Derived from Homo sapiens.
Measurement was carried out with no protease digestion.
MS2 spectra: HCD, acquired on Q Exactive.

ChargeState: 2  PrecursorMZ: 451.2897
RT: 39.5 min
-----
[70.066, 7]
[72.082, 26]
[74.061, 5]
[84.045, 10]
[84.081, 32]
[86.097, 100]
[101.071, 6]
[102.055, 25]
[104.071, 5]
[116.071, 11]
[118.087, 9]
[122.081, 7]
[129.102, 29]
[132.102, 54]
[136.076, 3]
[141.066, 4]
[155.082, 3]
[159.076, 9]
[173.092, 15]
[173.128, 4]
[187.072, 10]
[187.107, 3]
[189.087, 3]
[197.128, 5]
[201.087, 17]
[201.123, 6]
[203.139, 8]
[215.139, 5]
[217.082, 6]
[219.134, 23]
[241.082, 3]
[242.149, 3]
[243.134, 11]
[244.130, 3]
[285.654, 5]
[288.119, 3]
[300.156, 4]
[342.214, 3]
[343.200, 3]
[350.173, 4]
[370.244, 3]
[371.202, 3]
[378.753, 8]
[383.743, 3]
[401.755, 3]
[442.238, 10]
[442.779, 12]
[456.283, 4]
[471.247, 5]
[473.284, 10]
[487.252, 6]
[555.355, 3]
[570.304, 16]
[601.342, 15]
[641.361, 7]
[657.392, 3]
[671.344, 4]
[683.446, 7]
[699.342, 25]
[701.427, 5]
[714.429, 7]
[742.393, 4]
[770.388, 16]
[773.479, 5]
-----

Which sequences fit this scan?
KDVKIVTV
Probability correct: 98%

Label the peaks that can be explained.
72.082 -> immonium V; 74.061 -> immonium T; 84.081 -> immonium K-NH3; 86.097 -> immonium L/I; 118.087 -> y1; 201.123 -> y2-H2O; 219.134 -> y2; 244.130 -> b2; 343.200 -> b3; 383.743 -> b7-H2O++; 442.779 -> precursor-NH3++; 456.283 -> int(DVKI); 683.446 -> b6; 773.479 -> y7

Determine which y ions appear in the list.
y1, y2 and y7.

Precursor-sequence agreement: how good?
Theoretical m/z = 451.2895, thus error = +0.5 ppm.

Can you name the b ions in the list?
b2, b3 and b6.